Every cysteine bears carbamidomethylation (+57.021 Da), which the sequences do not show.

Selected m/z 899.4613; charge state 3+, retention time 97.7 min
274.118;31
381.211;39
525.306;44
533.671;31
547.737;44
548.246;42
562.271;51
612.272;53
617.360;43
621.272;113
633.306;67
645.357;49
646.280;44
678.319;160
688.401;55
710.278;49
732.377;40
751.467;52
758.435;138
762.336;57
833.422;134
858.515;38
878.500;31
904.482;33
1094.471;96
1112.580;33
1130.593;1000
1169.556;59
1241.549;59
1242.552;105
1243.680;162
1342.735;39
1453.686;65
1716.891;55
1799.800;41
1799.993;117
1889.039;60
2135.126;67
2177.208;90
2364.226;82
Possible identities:
1) NAFTEM(ox)VGDIFLVIPSITVASYHR - 0.90
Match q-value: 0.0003
Source protein: Carboxylic ester hydrolase (ces3, A0A6P6RBN3)
Neutral mass: 2695.362 Da
Fragment matches:
- y4, 562.271
- y5, 633.306
- b6-CH4SO, 646.280
- b6, 710.278
- y6, 732.377
- y7, 833.422
- b10, 1094.471
- y10-H2O, 1112.580
- y10, 1130.593
- b11, 1241.549
- y11, 1243.680
- y12, 1342.735
- b13, 1453.686
- b20, 2135.126
- y21, 2364.226

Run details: Peptides were generated by digestion with trypsin. Instrument | timsTOF Pro.